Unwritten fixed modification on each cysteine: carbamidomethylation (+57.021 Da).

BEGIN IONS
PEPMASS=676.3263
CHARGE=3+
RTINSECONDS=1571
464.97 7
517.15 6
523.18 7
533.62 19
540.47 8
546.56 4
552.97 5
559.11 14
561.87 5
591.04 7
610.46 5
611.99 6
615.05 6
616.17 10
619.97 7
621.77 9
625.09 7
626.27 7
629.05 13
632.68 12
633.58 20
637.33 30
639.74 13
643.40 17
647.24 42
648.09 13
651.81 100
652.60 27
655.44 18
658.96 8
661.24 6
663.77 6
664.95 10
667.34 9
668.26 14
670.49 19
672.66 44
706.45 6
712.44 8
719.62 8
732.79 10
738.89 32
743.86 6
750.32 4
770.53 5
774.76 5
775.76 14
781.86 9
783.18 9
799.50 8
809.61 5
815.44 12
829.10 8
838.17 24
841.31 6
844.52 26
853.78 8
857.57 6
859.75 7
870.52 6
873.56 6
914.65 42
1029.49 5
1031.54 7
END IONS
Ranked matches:
#1 AKGGGGGGGSGGGGDKASPQSAPGR	strong
PTMs: none; Formula: C79H131N31O32; Monoisotopic mass: 2025.9576 Da; Intensity explained: 13%; Bonds covered: 6 of 24; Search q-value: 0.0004; Observed mass: 2025.957 Da; Stretches of unproven order: A1-K2, G6-D15, P19-R25
What each peak is:
712.44 → y7
799.50 → y8
870.52 → y9
829.10 → y20(2+)
914.65 → y23(2+)
1029.49 → b15
668.26 → b10-H2O
670.49 → precursor-H2O(3+)

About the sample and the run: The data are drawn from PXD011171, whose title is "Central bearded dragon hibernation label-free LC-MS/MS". The material is from Pogona vitticeps. Digestion: trypsin. The mass spectrometer used for acquisition was Orbitrap Fusion Lumos. Fragment m/z values are accurate only to about 0.5.